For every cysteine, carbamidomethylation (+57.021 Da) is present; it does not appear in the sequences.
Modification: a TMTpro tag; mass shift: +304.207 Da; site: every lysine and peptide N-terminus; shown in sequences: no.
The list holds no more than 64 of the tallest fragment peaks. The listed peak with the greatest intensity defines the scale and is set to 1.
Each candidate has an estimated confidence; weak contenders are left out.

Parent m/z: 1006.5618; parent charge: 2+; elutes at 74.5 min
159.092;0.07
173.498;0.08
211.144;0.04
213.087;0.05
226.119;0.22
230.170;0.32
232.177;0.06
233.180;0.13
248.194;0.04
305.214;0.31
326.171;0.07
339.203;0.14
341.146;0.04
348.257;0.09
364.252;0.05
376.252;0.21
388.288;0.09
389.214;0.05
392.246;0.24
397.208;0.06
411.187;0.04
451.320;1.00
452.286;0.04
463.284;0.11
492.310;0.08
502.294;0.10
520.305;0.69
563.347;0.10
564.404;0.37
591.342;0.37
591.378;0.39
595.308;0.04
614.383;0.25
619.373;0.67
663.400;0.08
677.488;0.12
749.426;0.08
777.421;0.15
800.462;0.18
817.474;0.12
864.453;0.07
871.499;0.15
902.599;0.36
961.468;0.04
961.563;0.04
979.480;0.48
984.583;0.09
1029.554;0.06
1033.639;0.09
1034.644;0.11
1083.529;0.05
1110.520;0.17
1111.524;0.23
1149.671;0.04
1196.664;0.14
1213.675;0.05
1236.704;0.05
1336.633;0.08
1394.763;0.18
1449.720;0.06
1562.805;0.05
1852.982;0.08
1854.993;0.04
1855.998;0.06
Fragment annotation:
451.320  y1
564.404  y2
677.488  y3
902.599  y5
1033.639  y6
392.246  b1
520.305  b2
591.342  b3
777.421  b4
864.453  b5
979.480  b6
1110.520  b7
502.294  b2-H2O
961.468  b6-H2O
364.252  a1
492.310  a2
563.347  a3
749.426  a4
226.119  internal-PQ
339.203  internal-PQI
452.286  internal-PQII
159.092  Imm-W
305.214  whole tag
1034.644  y6 M+1
1111.524  b7 M+1
Sequence: SQAWSDMPQIIK, confident
Chemical formula: C78[13C]14H148N18[15N]4O25S
Monoisotopic mass: 2011.1058 Da
Error: +1.6 ppm
Matched intensity: 56%
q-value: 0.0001
Precursor neutral mass: 2011.109 Da

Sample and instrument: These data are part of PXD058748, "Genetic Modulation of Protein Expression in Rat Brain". The sample was taken from Rattus norvegicus. Conditions of this sample: material: whole brain. The proteins underwent trypsin digestion. These are HCD spectra acquired on Orbitrap Fusion.